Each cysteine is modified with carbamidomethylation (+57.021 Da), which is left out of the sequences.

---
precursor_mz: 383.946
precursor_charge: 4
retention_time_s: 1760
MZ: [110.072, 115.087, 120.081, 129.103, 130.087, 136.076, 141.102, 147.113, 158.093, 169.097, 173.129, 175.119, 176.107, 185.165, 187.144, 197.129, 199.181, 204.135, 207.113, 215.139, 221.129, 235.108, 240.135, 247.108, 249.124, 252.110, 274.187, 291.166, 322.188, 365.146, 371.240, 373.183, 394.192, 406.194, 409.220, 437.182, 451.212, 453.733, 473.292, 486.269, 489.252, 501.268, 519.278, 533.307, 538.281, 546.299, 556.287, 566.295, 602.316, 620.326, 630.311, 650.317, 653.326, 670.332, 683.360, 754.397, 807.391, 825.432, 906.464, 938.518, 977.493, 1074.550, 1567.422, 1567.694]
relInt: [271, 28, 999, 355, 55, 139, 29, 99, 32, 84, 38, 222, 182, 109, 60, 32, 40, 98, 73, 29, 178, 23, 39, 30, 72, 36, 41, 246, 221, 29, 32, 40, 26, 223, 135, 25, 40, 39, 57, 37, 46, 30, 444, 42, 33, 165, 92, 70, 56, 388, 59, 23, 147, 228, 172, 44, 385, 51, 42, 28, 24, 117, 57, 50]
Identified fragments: 175.119 y1 +R | 322.188 y2 +F | 409.220 y3 +S | 556.287 y4 +F | 670.332 y5 +N | 807.391 y6 +H | 906.464 y7 +V | 453.733 y7^2+ | 1074.550 y9 +PA | 158.093 y1-NH3 | 538.281 y4-H2O | 110.072 imm(H) | 120.081 imm(F)
Possible identities:
* NSEKPAVHNFSFR	secure, 99%
Elemental formula: C68H101N21O20
Calculated monoisotopic mass: 1531.7532 Da
Matched intensity: 38%
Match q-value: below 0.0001
Protein match: ATP-binding/permease protein CydC (cydC, A0A0B7GZ69)

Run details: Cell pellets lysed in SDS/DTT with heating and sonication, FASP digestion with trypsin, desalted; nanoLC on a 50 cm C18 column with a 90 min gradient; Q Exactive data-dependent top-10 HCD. Sample conditions: organism: Treponema phagedenis; material: cell pellet. Digestion enzyme: trypsin. Recorded on Q Exactive.